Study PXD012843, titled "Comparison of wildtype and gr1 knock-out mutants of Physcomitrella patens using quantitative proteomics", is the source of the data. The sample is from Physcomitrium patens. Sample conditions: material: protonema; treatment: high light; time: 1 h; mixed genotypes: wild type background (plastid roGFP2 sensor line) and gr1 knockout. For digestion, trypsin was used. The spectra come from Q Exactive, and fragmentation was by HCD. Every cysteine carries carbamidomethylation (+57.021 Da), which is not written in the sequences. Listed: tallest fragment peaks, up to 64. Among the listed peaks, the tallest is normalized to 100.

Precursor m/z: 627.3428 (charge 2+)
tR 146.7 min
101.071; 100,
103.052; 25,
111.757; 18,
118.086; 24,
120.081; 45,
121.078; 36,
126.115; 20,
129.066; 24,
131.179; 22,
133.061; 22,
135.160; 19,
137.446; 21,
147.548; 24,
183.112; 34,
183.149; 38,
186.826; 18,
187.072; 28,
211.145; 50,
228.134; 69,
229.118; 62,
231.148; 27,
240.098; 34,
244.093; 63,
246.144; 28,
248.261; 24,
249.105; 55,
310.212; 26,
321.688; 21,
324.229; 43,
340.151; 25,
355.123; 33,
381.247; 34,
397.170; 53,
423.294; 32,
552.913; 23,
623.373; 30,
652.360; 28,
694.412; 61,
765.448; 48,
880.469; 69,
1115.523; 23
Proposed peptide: LPLVAEAADQQV, 99%
Modifications: none
Chemical formula: C55H92N14O19
Calculated mass: 1252.6663 Da
Precursor mass error: +3.8 ppm
Cleavages seen: 9 of 11
From protein: Protein TIC 20 (LOC112290130, A0A2K1JLE8)
Annotation:
101.071,immonium Q
118.086,y_1
183.149,a_2
211.145,b_2
228.134,y_2-18
229.118,y_2-17
246.144,y_2
310.212,PLV internal
324.229,b_3
381.247,PLVA internal
423.294,b_4
623.373,b_6
694.412,b_7
765.448,b_8
880.469,b_9